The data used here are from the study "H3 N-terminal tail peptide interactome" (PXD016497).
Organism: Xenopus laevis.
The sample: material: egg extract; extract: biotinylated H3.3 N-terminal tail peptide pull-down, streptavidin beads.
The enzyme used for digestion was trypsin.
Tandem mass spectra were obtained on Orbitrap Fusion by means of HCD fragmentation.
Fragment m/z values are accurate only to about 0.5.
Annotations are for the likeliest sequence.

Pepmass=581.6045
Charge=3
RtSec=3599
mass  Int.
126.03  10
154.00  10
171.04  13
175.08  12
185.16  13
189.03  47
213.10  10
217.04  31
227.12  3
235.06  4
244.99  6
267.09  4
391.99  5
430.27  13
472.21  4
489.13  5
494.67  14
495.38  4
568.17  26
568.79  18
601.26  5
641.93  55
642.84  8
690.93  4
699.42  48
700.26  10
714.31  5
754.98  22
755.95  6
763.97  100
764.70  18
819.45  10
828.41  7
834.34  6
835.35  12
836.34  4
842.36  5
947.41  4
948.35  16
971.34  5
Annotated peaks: 175.08 -> y1 +R, 489.13 -> y4 +SAR, 430.27 -> y7 2+ +QLE, 494.67 -> y8 2+ +E, 568.17 -> y9 2+ +F, 641.93 -> y10 2+ +F, 699.42 -> y11 2+ +D, 763.97 -> y12 2+ +E, 828.41 -> y13 2+ +E, 217.04 -> b2 +SE, 472.21 -> y4-NH3, 601.26 -> y5-NH3, 714.31 -> y6-NH3, 842.36 -> y7-NH3, 819.45 -> y13-H2O 2+, 189.03 -> a2, 754.98 -> y12-H2O 2+ or b6
Proposed peptides:
  SEEDFFEQLESARR 0.99
PTMs: none; Elemental formula: C74H111N21O28; Intensity explained: 68%; Observed mass: 1741.792 Da; Residues whose order the peaks leave open: Q8-E10, S11-R13